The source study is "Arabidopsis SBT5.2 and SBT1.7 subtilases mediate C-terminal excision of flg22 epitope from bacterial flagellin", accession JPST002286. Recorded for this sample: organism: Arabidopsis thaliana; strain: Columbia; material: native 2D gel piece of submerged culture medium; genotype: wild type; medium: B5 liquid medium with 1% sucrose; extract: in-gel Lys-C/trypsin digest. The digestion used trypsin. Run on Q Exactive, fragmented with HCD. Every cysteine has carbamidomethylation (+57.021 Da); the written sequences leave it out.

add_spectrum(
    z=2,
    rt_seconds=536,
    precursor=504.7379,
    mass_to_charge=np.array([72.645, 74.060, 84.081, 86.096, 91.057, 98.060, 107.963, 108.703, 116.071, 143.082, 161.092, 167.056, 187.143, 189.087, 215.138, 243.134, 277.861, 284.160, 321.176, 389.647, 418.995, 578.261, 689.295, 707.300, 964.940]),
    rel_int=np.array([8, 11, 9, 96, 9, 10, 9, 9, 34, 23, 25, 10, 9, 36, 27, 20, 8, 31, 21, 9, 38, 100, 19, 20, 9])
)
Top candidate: STIEPCSSK 0.99
Modifications: only the fixed ones
Elemental formula: C40H69N11O17S
Theoretical neutral mass: 1007.4594 Da
Share of listed intensity explained: 71%
Bonds covered: 4 of 8
Precursor neutral mass: 1007.461 Da
Annotation:
m/z 74.060: immonium T
m/z 84.081: immonium K-NH3
m/z 86.096: immonium L/I
m/z 161.092: a2
m/z 187.143: TI-CO internal
m/z 189.087: b2
m/z 215.138: TI internal
m/z 243.134: IE internal
m/z 284.160: b3-H2O
m/z 321.176: y3
m/z 578.261: y5
m/z 689.295: y6-H2O
m/z 707.300: y6